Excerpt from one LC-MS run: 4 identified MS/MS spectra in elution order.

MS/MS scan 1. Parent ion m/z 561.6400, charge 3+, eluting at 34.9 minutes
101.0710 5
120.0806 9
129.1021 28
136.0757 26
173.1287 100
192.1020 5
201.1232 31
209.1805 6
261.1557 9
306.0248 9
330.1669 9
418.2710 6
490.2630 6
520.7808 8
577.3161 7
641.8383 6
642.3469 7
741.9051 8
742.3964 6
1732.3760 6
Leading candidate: SLSIEIGHEVKTQNK
Match probability: 0.90
Modified residues: none
Cleavages seen: 6 of 14
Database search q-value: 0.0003
Protein: BET1 homolog (BET1, O15155)
Matched peaks:
101.0710 5 imm. Q
120.0806 9 none
129.1021 28 y1-H2O+
136.0757 26 none
173.1287 100 a2+
192.1020 5 none
201.1232 31 b2+
209.1805 6 none
261.1557 9 y2+
306.0248 9 none
330.1669 9 int. SIE
418.2710 6 none
490.2630 6 y4+
520.7808 8 y9++
577.3161 7 y10++
641.8383 6 y11++
642.3469 7 none
741.9051 8 y13++
742.3964 6 none
1732.3760 6 none

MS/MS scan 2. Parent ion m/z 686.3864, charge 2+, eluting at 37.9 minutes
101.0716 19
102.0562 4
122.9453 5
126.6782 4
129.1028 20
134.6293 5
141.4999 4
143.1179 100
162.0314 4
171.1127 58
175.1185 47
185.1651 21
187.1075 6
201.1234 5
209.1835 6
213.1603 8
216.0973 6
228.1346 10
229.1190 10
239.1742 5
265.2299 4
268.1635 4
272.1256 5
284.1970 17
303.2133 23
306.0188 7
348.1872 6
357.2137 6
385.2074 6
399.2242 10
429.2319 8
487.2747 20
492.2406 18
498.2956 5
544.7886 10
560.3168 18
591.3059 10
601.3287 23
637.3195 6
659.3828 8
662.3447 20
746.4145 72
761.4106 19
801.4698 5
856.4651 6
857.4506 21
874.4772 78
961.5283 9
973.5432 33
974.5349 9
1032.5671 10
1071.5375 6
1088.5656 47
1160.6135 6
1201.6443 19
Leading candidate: GILDVQSVQEKR
Match probability: 0.99
Modified residues: none
Cleavages seen: 9 of 11
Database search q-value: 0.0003
Protein: Small VCP/p97-interacting protein (SVIP, Q8NHG7)
Matched peaks:
101.0716 19 imm. Q
102.0562 4 imm. E
122.9453 5 none
126.6782 4 none
129.1028 20 none
134.6293 5 none
141.4999 4 none
143.1179 100 a2+
162.0314 4 none
171.1127 58 b2+
175.1185 47 y1+
185.1651 21 none
187.1075 6 int. SV
201.1234 5 int. LD-CO
209.1835 6 none
213.1603 8 none
216.0973 6 int. QS
228.1346 10 int. VQ
229.1190 10 int. LD
239.1742 5 none
265.2299 4 none
268.1635 4 none
272.1256 5 none
284.1970 17 b3+
303.2133 23 y2+
306.0188 7 none
348.1872 6 none
357.2137 6 none
385.2074 6 none
399.2242 10 b4+
429.2319 8 y7-NH3++
487.2747 20 y8++
492.2406 18 none
498.2956 5 b5+
544.7886 10 y9++
560.3168 18 y4+
591.3059 10 none
601.3287 23 y10++
637.3195 6 none
659.3828 8 y5+
662.3447 20 none
746.4145 72 y6+
761.4106 19 none
801.4698 5 none
856.4651 6 y7-H2O+
857.4506 21 y7-NH3+
874.4772 78 y7+
961.5283 9 none
973.5432 33 y8+
974.5349 9 none
1032.5671 10 none
1071.5375 6 y9-NH3+
1088.5656 47 y9+
1160.6135 6 none
1201.6443 19 y10+

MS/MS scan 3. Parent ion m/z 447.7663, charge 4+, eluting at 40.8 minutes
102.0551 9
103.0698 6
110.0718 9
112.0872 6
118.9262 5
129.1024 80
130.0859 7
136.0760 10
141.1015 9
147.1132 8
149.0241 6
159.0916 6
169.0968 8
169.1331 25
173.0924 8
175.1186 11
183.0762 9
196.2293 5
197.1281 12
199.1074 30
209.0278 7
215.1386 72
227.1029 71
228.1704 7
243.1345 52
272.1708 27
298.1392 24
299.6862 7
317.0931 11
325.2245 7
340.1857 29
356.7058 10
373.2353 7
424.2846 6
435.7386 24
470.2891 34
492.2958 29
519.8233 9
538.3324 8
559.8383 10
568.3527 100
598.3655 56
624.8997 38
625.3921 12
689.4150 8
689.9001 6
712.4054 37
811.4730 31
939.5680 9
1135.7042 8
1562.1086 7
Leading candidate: LEAPELPVKVNPTKPR
Match probability: 0.99
Modified residues: none
Cleavages seen: 12 of 15
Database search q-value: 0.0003
Protein: Selenoprotein H (SELENOH, Q8IZQ5)
Matched peaks:
102.0551 9 imm. E
103.0698 6 none
110.0718 9 none
112.0872 6 imm. R-NH3
118.9262 5 none
129.1024 80 none
130.0859 7 none
136.0760 10 none
141.1015 9 int. AP-CO
147.1132 8 none
149.0241 6 none
159.0916 6 none
169.0968 8 int. AP
169.1331 25 int. PV-CO
173.0924 8 none
175.1186 11 y1+
183.0762 9 none
196.2293 5 none
197.1281 12 int. PV
199.1074 30 int. PT
209.0278 7 none
215.1386 72 a2+
227.1029 71 int. PE
228.1704 7 int. VK
243.1345 52 b2+
272.1708 27 y2+
298.1392 24 int. EAP
299.6862 7 y5++
317.0931 11 none
325.2245 7 int. PVK
340.1857 29 int. PEL
356.7058 10 y6++
373.2353 7 none
424.2846 6 none
435.7386 24 none
470.2891 34 y8++
492.2958 29 y13+++
519.8233 9 y9++
538.3324 8 int. PVKVN
559.8383 10 y10-NH3++
568.3527 100 y10++
598.3655 56 y5+
624.8997 38 y11++
625.3921 12 none
689.4150 8 y12++
689.9001 6 none
712.4054 37 y6+
811.4730 31 y7+
939.5680 9 y8+
1135.7042 8 y10+
1562.1086 7 none

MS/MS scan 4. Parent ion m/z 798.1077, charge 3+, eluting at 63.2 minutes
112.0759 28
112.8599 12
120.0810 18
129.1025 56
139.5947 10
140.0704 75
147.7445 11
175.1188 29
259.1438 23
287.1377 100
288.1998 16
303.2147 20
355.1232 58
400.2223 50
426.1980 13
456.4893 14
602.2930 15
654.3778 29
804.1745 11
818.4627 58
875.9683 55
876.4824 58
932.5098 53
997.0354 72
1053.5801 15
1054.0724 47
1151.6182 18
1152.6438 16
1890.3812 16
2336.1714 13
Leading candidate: [Acetyl]-PFLELDTNLPANRVPAGLEKR
Match probability: 0.90
Modified residues: acetylation on the N-terminus
Cleavages seen: 9 of 20
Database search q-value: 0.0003
Matched peaks:
112.0759 28 a1+
112.8599 12 none
120.0810 18 imm. F
129.1025 56 none
139.5947 10 none
140.0704 75 b1+
147.7445 11 none
175.1188 29 y1+
259.1438 23 a2+
287.1377 100 b2+
288.1998 16 none
303.2147 20 y2+
355.1232 58 none
400.2223 50 b3+
426.1980 13 none
456.4893 14 none
602.2930 15 none
654.3778 29 y12++
804.1745 11 none
818.4627 58 y15++
875.9683 55 y16++
876.4824 58 none
932.5098 53 y17++
997.0354 72 y18++
1053.5801 15 y19++
1054.0724 47 none
1151.6182 18 none
1152.6438 16 none
1890.3812 16 none
2336.1714 13 none

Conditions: This one is from Homo sapiens. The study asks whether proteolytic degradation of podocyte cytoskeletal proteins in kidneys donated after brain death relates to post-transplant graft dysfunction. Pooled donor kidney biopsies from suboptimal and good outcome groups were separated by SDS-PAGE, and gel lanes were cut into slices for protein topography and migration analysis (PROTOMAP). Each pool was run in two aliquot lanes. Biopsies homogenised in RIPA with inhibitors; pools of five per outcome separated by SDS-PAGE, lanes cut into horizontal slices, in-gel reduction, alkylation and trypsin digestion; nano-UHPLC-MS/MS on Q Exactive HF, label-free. The sample: run type: fraction series; material: kidney cortex biopsy, pooled; fraction: gel slice 23. Peptides were generated by digestion with trypsin. What were the spectra measured on? Q Exactive HF.